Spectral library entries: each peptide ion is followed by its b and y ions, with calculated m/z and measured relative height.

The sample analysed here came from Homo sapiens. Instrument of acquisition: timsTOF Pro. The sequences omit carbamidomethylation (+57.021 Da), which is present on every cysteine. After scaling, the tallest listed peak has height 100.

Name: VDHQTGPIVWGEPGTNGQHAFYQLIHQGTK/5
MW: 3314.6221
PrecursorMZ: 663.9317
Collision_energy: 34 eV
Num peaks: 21
352.16 69 b3
433.24 29 y4
474.25 55 b9²⁺
480.22 42 b4
570.30 40 y5
581.27 16 b5
638.29 100 b6
683.38 53 y6
735.34 52 b7
737.36 82 b14²⁺
848.43 53 b8
921.97 83 y16²⁺
924.53 47 y8
937.45 76 b18²⁺
947.49 49 b9
950.48 88 y17²⁺
999.00 79 y18²⁺
1041.49 48 b20²⁺
1087.59 81 y9
1092.04 51 y20²⁺
1234.66 69 y10

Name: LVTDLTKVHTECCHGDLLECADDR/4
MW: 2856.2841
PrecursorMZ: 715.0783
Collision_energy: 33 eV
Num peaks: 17
290.15 83 y2
476.21 42 y4
542.32 62 b5
636.24 43 y5
650.78 100 y11²⁺
765.28 59 y6
810.81 41 y13²⁺
878.37 67 y7
925.86 47 y15²⁺
991.45 30 y8
994.39 54 y16²⁺
1043.92 60 y17²⁺
1106.48 34 y9
1107.97 65 y18²⁺
1158.49 64 y19²⁺
1163.50 43 y10
1300.56 11 y11

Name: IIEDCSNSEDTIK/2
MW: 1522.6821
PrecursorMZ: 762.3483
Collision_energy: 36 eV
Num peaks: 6
471.24 95 b4
605.31 61 y5
806.39 100 y7
893.42 38 y8
1053.45 71 y9
1297.52 85 y11

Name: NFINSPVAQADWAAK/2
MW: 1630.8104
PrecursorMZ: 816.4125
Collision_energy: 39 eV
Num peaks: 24
218.15 12 y2
262.12 29 b2
289.19 10 y3
375.20 78 b3
475.27 30 y4
489.25 39 b4
576.28 28 b5
590.29 21 y5
661.33 38 y6
673.33 6 b6
772.40 11 b7
789.39 47 y7
843.44 12 b8
860.43 63 y8
959.49 31 y9
971.49 12 b9
1042.53 5 b10
1056.55 100 y10
1143.58 50 y11
1157.56 9 b11
1257.62 57 y12
1370.71 27 y13
1485.71 3 b14
1517.77 3 y14